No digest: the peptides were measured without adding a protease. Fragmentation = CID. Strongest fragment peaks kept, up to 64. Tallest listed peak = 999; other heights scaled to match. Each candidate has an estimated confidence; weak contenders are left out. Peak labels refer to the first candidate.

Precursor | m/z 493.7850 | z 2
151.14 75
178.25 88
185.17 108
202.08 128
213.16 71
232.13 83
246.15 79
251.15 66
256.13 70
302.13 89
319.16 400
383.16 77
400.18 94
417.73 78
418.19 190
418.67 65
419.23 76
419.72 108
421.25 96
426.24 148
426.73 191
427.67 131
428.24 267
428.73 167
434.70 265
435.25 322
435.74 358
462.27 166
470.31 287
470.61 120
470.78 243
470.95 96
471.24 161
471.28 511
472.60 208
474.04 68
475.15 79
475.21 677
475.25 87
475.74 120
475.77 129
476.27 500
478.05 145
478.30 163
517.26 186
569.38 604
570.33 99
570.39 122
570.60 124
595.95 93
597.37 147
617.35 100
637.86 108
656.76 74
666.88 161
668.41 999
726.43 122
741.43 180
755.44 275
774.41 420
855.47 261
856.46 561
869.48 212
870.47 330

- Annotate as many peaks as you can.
  232.13 y(2)
319.16 y(3)
774.41 y(7)
213.16 b(2)
597.37 b(5)
668.41 b(6)
755.44 b(7)
869.48 b(8)
435.25 b(8)++
302.13 y(3)-NH3
870.47 y(8)-NH3
435.74 y(8)-NH3++
426.24 b(8)-H2O++
426.73 b(8)-NH3++
185.17 a(2)
569.38 a(5)

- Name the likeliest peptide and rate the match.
  VLDRLASNV [99%]

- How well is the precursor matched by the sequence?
  m/z calculated: 493.7851. Resulting error: -0.2 ppm.